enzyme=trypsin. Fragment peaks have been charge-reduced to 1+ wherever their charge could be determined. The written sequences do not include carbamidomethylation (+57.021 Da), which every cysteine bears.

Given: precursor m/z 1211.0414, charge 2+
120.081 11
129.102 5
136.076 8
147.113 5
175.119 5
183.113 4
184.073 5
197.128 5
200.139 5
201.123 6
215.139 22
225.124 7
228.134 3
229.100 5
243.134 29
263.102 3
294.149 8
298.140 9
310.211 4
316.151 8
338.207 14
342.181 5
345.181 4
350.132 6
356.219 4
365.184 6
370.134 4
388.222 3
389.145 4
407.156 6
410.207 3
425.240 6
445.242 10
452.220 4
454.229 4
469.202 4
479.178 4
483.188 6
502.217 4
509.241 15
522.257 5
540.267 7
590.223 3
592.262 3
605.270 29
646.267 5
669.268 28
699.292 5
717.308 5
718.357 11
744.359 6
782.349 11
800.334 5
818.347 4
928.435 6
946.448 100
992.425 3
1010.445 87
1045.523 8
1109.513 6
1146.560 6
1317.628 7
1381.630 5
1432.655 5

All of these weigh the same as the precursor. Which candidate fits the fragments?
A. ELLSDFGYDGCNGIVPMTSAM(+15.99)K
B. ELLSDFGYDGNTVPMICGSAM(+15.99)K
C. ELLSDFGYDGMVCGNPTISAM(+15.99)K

ELLSDFGYDGNTVPMICGSAM(+15.99)K, listed as B. Compare the matched b and y ions: 7 for A, 12 for B and 7 for C.

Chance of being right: 99%
Peak identities:
120.08  Imm-F
129.10  y1-H2O
136.08  Imm-Y
147.11  y1
183.11  internal LS-H2O
197.13  internal VP
201.12  internal LS
215.14  a2
225.12  b2-H2O
229.10  internal PM
243.13  b2
263.10  internal DF
294.15  y2
298.14  internal LSD-H2O
316.15  internal LSD
338.21  b3-H2O
350.13  internal SDF
356.22  b3
365.18  y3
388.22  y4-CH4SO
407.16  internal SDFG
425.24  b4-H2O
445.24  y5-CH4SO
452.22  y4
483.19  internal DFGY
502.22  internal PMIC
509.24  y5
540.27  b5-H2O
605.27  y6-CH4SO
646.27  internal PMICGS
669.27  y6
718.36  y7-CH4SO
744.36  b7-H2O
782.35  y7
946.45  y9-CH4SO
992.43  y9-H2O
1010.45  y9
1045.52  y10-CH4SO
1109.51  y10
1146.56  y11-CH4SO
1317.63  y13-CH4SO
1381.63  y13
1432.66  y14-CH4SO